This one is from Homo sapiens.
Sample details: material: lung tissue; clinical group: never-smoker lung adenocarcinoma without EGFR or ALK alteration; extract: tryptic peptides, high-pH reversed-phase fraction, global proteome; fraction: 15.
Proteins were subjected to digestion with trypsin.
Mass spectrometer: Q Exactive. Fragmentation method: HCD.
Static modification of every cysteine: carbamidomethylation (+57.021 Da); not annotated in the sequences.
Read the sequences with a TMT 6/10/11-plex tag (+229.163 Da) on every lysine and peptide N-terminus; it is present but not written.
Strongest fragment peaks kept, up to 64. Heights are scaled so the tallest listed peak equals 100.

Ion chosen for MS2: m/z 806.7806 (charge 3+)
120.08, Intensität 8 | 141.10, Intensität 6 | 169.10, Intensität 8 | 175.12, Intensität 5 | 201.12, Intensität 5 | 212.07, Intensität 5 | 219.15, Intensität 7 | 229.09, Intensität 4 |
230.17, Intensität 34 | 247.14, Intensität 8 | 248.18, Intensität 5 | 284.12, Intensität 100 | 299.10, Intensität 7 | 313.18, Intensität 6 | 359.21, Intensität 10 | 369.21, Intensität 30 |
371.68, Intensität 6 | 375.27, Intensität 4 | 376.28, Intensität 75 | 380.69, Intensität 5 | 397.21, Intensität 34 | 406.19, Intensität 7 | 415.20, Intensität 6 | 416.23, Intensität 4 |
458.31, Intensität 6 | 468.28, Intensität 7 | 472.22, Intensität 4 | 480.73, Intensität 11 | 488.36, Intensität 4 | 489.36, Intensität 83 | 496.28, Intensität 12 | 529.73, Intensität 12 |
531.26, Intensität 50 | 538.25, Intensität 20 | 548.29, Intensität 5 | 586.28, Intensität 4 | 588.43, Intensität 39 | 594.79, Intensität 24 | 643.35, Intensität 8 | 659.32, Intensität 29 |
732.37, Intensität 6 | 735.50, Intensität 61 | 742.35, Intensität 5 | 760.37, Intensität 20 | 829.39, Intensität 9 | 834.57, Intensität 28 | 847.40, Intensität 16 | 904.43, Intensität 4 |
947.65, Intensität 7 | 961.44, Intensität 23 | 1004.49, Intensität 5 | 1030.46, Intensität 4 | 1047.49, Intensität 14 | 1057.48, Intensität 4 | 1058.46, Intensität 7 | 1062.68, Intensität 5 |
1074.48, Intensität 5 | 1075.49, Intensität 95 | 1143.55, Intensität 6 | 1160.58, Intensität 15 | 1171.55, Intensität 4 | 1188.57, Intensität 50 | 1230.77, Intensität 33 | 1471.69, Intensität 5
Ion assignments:
120.08 → Imm-F
141.10 → PA-CO internal
169.10 → PA internal
219.15 → VF-CO internal
229.09 → NN internal
230.17 → cleaved tag
247.14 → VF internal
284.12 → PAD internal
359.21 → b1
376.28 → y1
397.21 → IPAD internal
416.23 → b2
489.36 → y2
496.28 → PADIV internal
531.26 → b3
588.43 → y3
643.35 → PADIVF internal
659.32 → b4
732.37 → a5
735.50 → y4
742.35 → b5-H2O
760.37 → b5
829.39 → b6-H2O
834.57 → y5
847.40 → b6
947.65 → y6
961.44 → b7
1047.49 → a8
1057.48 → b8-H2O
1058.46 → b8-NH3
1062.68 → y7
1075.49 → b8
1160.58 → a9
1171.55 → b9-NH3
1188.57 → b9
1230.77 → y9
1471.69 → b12
Putative IDs:
* EGDQTSNNIPADIVFVLK	confident
Modified residues: only the fixed ones | Molecular formula: C102[13C]8H178N24[15N]2O34 | Monoisotopic mass: 2417.3208 Da | Error: -0.3 ppm | Intensity explained: 81% | Bonds covered: 16 of 17 | Protein: DnaJ homolog subfamily B member 1 (DNAJB1, P25685) | Protein's organism: Homo sapiens | Precursor neutral mass: 2417.320 Da | Residues the ladder does not order: P10-A11